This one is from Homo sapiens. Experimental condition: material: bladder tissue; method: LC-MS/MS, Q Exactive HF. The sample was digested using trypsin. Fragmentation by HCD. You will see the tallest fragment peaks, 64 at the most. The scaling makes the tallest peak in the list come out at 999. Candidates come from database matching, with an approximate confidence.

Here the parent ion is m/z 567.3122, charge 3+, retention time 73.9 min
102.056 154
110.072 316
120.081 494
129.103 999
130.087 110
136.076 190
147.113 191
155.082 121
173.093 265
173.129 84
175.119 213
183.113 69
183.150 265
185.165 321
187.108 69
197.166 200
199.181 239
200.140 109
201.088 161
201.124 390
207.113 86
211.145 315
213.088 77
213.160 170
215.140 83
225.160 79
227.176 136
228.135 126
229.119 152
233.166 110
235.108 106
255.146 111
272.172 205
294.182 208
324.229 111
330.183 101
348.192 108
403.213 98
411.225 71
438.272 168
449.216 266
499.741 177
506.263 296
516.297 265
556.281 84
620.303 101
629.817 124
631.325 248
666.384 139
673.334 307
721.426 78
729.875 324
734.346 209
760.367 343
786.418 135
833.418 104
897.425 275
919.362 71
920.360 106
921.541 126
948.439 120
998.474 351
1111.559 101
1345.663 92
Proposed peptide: KLISFLTHEDIMPR (near certain, 99%)
Chemical formula: C77H126N20O21S
Theoretical neutral mass: 1698.9127 Da
Share of listed intensity explained: 41%
Bonds covered: 13 of 13
Source protein: Sterile alpha motif domain-containing protein 9 (SAMD9, Q5K651)
Location: 523-536
Order taken from the database: none
Assigned peaks:
| m/z | ion |
|---|---|
| 120.081 | immonium F |
| 998.474 | y8 |
| 760.367 | y6 |
| 729.875 | y12++ |
| 110.072 | immonium H |
| 673.334 | y11++ |
| 897.425 | y7 |
| 449.216 | y7++ |
| 516.297 | y4 |
| 631.325 | y5 |
| 175.119 | y1 |
| 272.172 | y2 |
| 499.741 | y8++ |
| 102.056 | immonium E |
| 786.418 | y13++ |
| 629.817 | y10++ |
| 255.146 | y2-NH3 |
| 348.192 | int. ISF |
| 330.183 | int. ISF-H2O |
| 1111.559 | y9 |
| 403.213 | y3 |
| 1345.663 | y11 |
| 556.281 | y9++ |
| 225.160 | b2-NH3 |